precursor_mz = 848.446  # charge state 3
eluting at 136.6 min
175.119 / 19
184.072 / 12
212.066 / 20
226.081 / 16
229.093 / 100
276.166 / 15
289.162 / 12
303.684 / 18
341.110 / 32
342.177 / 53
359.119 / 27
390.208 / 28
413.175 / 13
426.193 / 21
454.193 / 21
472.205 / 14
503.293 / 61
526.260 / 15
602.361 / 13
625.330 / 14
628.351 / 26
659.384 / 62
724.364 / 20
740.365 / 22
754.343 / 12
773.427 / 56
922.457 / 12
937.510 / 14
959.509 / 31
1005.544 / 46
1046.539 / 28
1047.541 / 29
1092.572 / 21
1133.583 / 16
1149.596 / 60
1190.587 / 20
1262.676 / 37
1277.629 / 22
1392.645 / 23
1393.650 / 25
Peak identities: y(6) = 724.364; y(9) +PAL = 1005.544; y(10) +S = 1092.572; y(11) +G = 1149.596; y(12) +I = 1262.676; b(2) +NN = 229.093; b(3) +I = 342.177; b(5) +PS = 526.260; b(7) +NN = 754.343; b(2)-NH3 = 212.066; internal-PSNN = 413.175; internal-PSNNLV = 625.330
Sequences that fit:
* NNIPSNNLVDTVIGSPALFLEGMK	probable
Mods: none; Formula: C112H183N29O36S; Intensity explained: 37%; Backbone bonds with an ion: 9 of 23; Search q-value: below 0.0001; Protein match: Triosephosphate isomerase (tpiA, P72484); Species: Streptococcus mutans; Precursor neutral mass: 2542.316 Da

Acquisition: Derived from Streptococcus mutans serotype C. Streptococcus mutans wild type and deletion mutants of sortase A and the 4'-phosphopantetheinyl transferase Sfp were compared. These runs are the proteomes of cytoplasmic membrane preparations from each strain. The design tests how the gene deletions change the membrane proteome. Sample conditions: material: cytoplasmic membrane; medium: Terleckyj defined medium; genotype: wild type. Proteolytic enzyme: trypsin. Data acquired on Q Exactive HF.